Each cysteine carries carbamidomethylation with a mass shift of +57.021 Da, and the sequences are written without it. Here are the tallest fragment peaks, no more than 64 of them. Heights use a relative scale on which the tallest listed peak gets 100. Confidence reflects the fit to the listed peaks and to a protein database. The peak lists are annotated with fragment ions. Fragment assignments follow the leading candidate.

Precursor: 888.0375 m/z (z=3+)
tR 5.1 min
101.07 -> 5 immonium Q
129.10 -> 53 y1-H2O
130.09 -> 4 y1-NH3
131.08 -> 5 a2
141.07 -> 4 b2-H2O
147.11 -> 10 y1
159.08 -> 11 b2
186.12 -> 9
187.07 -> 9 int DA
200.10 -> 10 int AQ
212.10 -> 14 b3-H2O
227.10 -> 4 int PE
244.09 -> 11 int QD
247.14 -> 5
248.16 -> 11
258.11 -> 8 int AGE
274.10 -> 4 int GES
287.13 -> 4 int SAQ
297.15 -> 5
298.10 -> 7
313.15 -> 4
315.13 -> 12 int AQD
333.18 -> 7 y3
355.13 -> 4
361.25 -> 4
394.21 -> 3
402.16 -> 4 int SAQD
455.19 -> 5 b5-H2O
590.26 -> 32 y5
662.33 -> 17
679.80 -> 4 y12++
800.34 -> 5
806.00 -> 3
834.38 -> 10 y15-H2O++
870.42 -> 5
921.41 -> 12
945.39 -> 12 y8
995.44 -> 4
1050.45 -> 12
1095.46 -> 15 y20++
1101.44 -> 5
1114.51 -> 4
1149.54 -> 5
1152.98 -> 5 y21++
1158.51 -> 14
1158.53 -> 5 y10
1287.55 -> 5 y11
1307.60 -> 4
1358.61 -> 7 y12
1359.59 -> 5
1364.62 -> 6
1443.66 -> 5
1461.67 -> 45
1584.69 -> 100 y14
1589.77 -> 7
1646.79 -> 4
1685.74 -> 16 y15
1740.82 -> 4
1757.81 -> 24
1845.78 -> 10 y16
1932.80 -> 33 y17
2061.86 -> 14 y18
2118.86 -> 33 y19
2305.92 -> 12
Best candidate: ASAQDAGESCTPEAEGRPEEPCGEK, 0.99
Calculated monoisotopic mass: 2661.0919 Da | Precursor error: -0.5 ppm | Share of listed intensity explained: 66% | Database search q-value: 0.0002 | Observed mass: 2661.091 Da

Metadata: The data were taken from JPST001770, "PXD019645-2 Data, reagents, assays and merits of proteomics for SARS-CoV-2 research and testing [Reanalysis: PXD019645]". The protease used was trypsin. Acquisition was done on Orbitrap Fusion Lumos.